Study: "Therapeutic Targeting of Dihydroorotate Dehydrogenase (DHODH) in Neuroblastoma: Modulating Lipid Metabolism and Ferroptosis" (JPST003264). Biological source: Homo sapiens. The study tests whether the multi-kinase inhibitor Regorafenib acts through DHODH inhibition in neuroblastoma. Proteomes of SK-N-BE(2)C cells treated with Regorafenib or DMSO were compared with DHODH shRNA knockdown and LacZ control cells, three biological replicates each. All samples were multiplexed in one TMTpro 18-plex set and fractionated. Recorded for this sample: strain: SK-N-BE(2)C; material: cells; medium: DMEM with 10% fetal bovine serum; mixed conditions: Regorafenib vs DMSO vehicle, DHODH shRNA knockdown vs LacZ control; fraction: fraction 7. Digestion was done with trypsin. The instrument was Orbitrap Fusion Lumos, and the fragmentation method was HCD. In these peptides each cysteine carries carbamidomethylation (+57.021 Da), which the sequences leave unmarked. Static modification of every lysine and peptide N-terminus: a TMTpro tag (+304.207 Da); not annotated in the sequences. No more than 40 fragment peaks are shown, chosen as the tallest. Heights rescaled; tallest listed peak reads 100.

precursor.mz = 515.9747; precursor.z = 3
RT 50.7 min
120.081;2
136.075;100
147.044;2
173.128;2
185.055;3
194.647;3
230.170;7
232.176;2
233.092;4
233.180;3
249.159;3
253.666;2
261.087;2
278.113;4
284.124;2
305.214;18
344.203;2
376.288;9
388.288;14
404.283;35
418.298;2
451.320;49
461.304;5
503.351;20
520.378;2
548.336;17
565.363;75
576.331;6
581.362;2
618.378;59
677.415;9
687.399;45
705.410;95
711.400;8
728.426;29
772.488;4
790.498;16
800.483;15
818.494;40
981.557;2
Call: VVDSLYNK
Probability correct: 0.99
Modifications: only the fixed ones
Mass error: -2.4 ppm
Bond coverage: 7 of 7
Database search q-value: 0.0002
Protein's organism: Homo sapiens
Neutral mass: 1544.902 Da
Peak identities: [(136.075, "Y immonium"), (278.113, "internal YN"), (305.214, "tag ion"), (376.288, "a1"), (404.283, "b1"), (451.320, "y1"), (503.351, "b2"), (548.336, "y2-NH3"), (565.363, "y2"), (618.378, "b3"), (677.415, "a4"), (687.399, "b4-H2O"), (705.410, "b4"), (711.400, "y3-NH3"), (728.426, "y3"), (790.498, "a5"), (800.483, "b5-H2O"), (818.494, "b5"), (981.557, "b6")]